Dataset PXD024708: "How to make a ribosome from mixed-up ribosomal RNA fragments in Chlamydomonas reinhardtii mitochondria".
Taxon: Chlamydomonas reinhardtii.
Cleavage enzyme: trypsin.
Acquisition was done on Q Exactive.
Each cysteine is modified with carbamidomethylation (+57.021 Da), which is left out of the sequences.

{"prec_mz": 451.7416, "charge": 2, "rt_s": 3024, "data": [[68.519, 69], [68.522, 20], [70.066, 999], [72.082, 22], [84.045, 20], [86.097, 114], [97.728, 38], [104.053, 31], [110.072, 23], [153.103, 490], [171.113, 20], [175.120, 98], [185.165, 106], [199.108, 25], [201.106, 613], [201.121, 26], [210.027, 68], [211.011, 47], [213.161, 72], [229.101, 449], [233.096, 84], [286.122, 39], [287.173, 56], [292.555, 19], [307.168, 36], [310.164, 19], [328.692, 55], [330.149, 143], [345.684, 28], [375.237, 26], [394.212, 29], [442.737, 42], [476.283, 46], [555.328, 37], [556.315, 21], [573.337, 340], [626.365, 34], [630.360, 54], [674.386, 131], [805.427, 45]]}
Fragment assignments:
| m/z | ion |
|---|---|
| 175.120 | y1 |
| 375.237 | y3 |
| 476.283 | y4 |
| 573.337 | y5 |
| 287.173 | y5++ |
| 674.386 | y6 |
| 805.427 | y7 |
| 229.101 | b2 |
| 330.149 | b3 |
| 555.328 | y5-H2O |
| 556.315 | y5-NH3 |
| 328.692 | y6-H2O++ |
| 394.212 | y7-H2O++ |
| 201.106 | a2 |
| 442.737 | precursor-H2O++ |
| 171.113 | internal TP-CO |
| 199.108 | internal TP |
| 233.096 | internal MT |
| 70.066 | P immonium |
| 86.097 | L/I immonium |
| 104.053 | M immonium |
Peptide matches:
1) PMTPTSLR, probability 99%
Modifications: none | Precursor mass error: -0.5 ppm | Matched intensity: 73% | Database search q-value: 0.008 | Protein match: Large ribosomal subunit protein uL3m (CHLRE_01g022250v5, A0A2K3E681) | Protein positions: 132-139 | Neutral mass: 901.469 Da | Stretches of unproven order: S6-L7